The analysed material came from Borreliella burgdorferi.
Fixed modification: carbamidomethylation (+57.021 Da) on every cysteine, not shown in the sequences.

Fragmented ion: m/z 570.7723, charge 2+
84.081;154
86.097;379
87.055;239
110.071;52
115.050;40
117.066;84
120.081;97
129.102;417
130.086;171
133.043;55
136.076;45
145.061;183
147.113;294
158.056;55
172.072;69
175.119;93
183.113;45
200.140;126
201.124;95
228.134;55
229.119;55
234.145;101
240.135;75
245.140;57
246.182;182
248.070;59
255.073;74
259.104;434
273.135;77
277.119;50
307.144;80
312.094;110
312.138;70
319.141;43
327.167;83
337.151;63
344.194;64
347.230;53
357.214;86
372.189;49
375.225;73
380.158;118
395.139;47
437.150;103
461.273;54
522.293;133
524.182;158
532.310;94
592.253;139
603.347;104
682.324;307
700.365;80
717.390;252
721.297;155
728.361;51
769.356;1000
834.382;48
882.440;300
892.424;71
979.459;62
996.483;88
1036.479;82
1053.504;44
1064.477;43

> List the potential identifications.
- SGNLSCFEVK	very high, 99%

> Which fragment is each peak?
K-NH3 immonium = 84.08, L/I immonium = 86.10, N immonium = 87.06, a_2 = 117.07, F immonium = 120.08, y_1-H2O = 129.10, y_1-NH3 = 130.09, C(cam) immonium = 133.04, b_2 = 145.06, y_1 = 147.11, GN internal = 172.07, LS-H2O internal = 183.11, NL-CO internal = 200.14, LS internal = 201.12, NL internal = 228.13, EV internal = 229.12, y_2 = 246.18, SC internal = 248.07, b_3 = 259.10, FE internal = 277.12, a_4 = 344.19, y_3-H2O = 357.21, b_4 = 372.19, y_3 = 375.23, SCF internal = 395.14, CFE internal = 437.15, y_4 = 522.29, SCFE internal = 524.18, y_5 = 682.32, y_6 = 769.36, y_7 = 882.44, y_8-NH3 = 979.46, y_8 = 996.48, y_9-NH3 = 1036.48, y_9 = 1053.50

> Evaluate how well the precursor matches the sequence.
The calculated m/z equals 570.7713; accordingly, the error equals +1.7 ppm.

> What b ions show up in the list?
b2, b3 and b4.